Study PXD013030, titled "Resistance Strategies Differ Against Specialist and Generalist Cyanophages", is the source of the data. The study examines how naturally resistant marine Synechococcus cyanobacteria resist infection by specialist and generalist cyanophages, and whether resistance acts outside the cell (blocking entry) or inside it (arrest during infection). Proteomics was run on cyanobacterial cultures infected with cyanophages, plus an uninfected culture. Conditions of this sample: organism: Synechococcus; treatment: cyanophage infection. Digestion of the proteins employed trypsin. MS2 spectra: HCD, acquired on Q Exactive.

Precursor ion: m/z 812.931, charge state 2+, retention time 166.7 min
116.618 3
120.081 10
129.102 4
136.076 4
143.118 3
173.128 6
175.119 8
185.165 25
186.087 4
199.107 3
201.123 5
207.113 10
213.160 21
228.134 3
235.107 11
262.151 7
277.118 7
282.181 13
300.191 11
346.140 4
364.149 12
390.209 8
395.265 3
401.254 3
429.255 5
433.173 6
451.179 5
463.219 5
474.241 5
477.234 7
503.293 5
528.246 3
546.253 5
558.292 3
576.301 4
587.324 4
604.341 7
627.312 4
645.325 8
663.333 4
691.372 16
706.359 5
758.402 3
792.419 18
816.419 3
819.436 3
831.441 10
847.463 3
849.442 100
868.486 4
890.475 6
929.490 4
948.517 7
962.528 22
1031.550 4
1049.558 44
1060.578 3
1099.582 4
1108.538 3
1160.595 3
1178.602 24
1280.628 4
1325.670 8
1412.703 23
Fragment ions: 175.119 -> y1 +R, 262.151 -> y2 +S, 390.209 -> y3 +Q, 503.293 -> y4 +L, 604.341 -> y5 +T, 691.372 -> y6 +S, 792.419 -> y7 +T, 849.442 -> y8 +G, 962.528 -> y9 +I, 1049.558 -> y10 +S, 1178.602 -> y11 +E, 1325.670 -> y12 +F, 1412.703 -> y13 +S, 213.160 -> b2 +VL, 300.191 -> b3 +S, 576.301 -> b5 +FE, 663.333 -> b6 +S, 1031.550 -> y10-H2O, 1160.595 -> y11-H2O, 282.181 -> b3-H2O, 558.292 -> b5-H2O, 645.325 -> b6-H2O, 758.402 -> b7-H2O, 185.165 -> a2, 173.128 -> internal LS-CO, 201.123 -> internal LS, 207.113 -> internal SF-CO, 235.107 -> internal SF, 277.118 -> internal FE, 346.140 -> internal SFE-H2O, 364.149 -> internal SFE, 451.179 -> internal SFES, 477.234 -> internal LSFE, 120.081 -> imm F
Possible identities: {"VLSFESIGTSTLQSR": "very strong, 99%"}
Modified residues: none
Molecular formula: C70H117N19O25
Calculated mass: 1623.8468 Da
Intensity explained: 79%
Residues the ladder does not order: V1-L2